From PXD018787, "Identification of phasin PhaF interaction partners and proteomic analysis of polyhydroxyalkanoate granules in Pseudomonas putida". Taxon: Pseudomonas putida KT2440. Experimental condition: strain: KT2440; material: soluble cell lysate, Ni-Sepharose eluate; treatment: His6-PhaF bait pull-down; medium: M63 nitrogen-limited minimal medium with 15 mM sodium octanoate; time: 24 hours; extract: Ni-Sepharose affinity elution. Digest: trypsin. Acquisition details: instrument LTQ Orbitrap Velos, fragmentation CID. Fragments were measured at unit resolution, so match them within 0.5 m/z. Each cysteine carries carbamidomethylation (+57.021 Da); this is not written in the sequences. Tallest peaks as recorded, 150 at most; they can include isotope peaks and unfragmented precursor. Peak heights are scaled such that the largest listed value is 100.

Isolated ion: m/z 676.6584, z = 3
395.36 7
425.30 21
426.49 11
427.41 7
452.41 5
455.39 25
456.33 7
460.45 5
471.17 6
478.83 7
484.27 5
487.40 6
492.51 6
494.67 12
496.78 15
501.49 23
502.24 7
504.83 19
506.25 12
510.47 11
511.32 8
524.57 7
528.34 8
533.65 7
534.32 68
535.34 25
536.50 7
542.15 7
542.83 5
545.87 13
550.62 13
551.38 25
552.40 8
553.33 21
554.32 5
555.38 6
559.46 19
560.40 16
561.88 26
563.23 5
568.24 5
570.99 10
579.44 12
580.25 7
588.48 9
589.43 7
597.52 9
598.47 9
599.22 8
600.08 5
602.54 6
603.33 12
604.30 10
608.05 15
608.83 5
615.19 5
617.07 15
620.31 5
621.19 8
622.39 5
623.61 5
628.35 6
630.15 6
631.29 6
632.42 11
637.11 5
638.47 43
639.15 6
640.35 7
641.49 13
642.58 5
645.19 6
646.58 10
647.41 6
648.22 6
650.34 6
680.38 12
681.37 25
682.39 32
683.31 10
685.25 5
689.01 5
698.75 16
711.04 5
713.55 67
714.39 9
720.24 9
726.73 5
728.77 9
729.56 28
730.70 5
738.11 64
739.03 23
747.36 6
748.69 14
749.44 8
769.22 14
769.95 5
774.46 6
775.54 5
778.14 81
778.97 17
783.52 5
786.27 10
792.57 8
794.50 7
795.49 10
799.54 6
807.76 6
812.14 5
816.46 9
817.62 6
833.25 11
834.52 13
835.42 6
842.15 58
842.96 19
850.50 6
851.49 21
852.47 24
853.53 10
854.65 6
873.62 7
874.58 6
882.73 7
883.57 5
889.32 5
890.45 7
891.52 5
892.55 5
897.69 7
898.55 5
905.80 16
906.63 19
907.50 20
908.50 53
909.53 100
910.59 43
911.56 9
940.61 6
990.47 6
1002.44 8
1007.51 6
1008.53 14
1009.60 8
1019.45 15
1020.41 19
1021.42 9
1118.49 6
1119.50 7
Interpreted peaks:
m/z 425.30: y3
m/z 553.33: y4
m/z 682.39: y5
m/z 795.49: y6
m/z 852.47: y7
m/z 909.53: y8
m/z 1008.53: y9
m/z 504.83: y9(2+)
m/z 641.49: y11(2+)
m/z 713.55: y13(2+)
m/z 778.14: y14(2+)
m/z 842.15: y15(2+)
m/z 906.63: y16(2+)
m/z 638.47: y17(3+)
m/z 603.33: b5
m/z 747.36: b7
m/z 1020.41: b9
m/z 1119.50: b10
m/z 738.11: b14(2+)
m/z 1002.44: b9-H2O
m/z 834.52: y7-H2O or b8
m/z 554.32: y4+i
m/z 683.31: y5+i
m/z 853.53: y7+i
m/z 910.59: y8+i
m/z 1009.60: y9+i
m/z 1021.42: b9+i
Candidates, best first:
1. N[+0.9840]TEKEGSSWVGGIEKYSR - 0.95
Bond coverage: 13 of 17
Source protein: Polyhydroxyalkanoate granule-associated protein GA2 (PP_5007, Q88D21)
Residues: 6-23
Organism: Pseudomonas putida
Stretches of unproven order: G6-S7, S8-W9, Y16-R18